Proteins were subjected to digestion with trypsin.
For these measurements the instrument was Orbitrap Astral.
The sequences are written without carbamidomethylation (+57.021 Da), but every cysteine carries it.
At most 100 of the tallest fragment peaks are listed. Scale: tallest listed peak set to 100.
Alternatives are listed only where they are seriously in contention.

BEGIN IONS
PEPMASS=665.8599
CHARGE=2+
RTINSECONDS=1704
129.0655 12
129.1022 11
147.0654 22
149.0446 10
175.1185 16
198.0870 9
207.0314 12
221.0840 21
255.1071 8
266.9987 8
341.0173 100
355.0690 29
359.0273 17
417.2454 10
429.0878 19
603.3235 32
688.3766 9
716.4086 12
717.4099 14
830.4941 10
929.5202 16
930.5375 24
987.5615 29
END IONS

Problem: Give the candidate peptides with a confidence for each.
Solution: AGSQGTLIWELR
Reliability: 0.99

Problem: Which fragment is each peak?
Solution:
b2: 129.0655
y1: 175.1185
b3-H2O: 198.0870
y3: 417.2454
y4: 603.3235
y5: 716.4086
y7: 930.5375
y8: 987.5615

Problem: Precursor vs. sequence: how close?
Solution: The computed m/z is 665.8593; the error is therefore +0.9 ppm.

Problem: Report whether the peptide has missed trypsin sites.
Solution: No, none.

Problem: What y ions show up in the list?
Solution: y1, y3, y4, y5, y7 and y8.